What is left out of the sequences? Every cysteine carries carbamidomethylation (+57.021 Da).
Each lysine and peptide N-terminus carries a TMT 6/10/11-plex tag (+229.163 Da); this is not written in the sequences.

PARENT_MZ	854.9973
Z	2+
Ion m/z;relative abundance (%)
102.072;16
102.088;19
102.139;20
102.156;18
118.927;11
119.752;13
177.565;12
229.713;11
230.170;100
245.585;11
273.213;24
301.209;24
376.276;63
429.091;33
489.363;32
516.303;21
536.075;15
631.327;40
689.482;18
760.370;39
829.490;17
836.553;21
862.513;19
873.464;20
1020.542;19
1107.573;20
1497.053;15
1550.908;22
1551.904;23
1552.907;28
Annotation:
  376.276 y1 +K
  489.363 y2 +L
  689.482 y4 +SI
  836.553 y5 +F
  301.209 b1 +A
  516.303 b3 +TN
  631.327 b4 +D
  760.370 b5 +E
  873.464 b6 +I
  1020.542 b7 +F
  1107.573 b8 +S
  273.213 a1
  230.170 whole tag
Best match: ATNDEIFSILK
Conf.: very high
Explained intensity: 59% | Cleavages seen: 9 of 10 | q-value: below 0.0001 | Observed mass: 1707.980 Da | Residues whose order the peaks leave open: T2-N3

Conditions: The sample was prepared from Rattus norvegicus. Sample details: strain: INS-1E; material: cell lysate; medium: Krebs-Ringer bicarbonate HEPES buffer; multiplexed conditions: high glucose 16.7 mM and low glucose 2.5 mM at 5, 30 and 60 min. Proteins were digested with trypsin. Spectra were acquired on LTQ Orbitrap Elite.